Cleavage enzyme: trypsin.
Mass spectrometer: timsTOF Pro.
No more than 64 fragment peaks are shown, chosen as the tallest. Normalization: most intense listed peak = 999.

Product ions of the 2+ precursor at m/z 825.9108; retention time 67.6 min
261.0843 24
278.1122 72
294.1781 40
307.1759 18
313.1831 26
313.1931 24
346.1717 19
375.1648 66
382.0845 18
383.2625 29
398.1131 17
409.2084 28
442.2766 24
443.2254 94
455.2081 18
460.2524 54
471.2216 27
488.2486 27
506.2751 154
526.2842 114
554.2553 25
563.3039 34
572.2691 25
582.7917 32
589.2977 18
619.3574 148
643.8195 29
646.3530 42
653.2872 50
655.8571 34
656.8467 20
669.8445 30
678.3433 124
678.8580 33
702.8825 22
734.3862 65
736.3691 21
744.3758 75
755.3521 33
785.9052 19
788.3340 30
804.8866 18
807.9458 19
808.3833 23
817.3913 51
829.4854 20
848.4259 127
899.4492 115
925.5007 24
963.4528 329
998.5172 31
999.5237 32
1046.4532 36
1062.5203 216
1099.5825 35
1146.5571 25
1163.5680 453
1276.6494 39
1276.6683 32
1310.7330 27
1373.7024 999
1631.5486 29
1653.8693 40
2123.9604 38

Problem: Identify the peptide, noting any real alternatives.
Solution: YNPITVDNDIAM(+15.99)LR
Confidence: confident, 99%

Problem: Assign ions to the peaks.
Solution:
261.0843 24 b2-NH3
278.1122 72 b2
294.1781 40 none
307.1759 18 none
313.1831 26 none
313.1931 24 none
346.1717 19 none
375.1648 66 b3
382.0845 18 none
383.2625 29 none
398.1131 17 none
409.2084 28 none
442.2766 24 y4-CH4SO
443.2254 94 none
455.2081 18 none
460.2524 54 a4
471.2216 27 b4-NH3
488.2486 27 b4
506.2751 154 y4
526.2842 114 int PITVD
554.2553 25 none
563.3039 34 none
572.2691 25 b5-NH3
582.7917 32 none
589.2977 18 b5
619.3574 148 y5
643.8195 29 none
646.3530 42 none
653.2872 50 none
655.8571 34 none
656.8467 20 none
669.8445 30 none
678.3433 124 none
678.8580 33 none
702.8825 22 none
734.3862 65 y6
736.3691 21 none
744.3758 75 y13++
755.3521 33 none
785.9052 19 none
788.3340 30 none
804.8866 18 none
807.9458 19 none
808.3833 23 none
817.3913 51 prec-NH3++
829.4854 20 none
848.4259 127 y7
899.4492 115 y8-CH4SO
925.5007 24 none
963.4528 329 y8
998.5172 31 y9-CH4SO
999.5237 32 y9-CH4SO 13C
1046.4532 36 none
1062.5203 216 y9
1099.5825 35 none
1146.5571 25 none
1163.5680 453 y10
1276.6494 39 y11
1276.6683 32 none
1310.7330 27 none
1373.7024 999 y12
1631.5486 29 none
1653.8693 40 none
2123.9604 38 none

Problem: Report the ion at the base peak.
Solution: That's y12 at m/z 1373.7024, in other words the last 12 residues (PITVDNDIAMLR), charge 1+.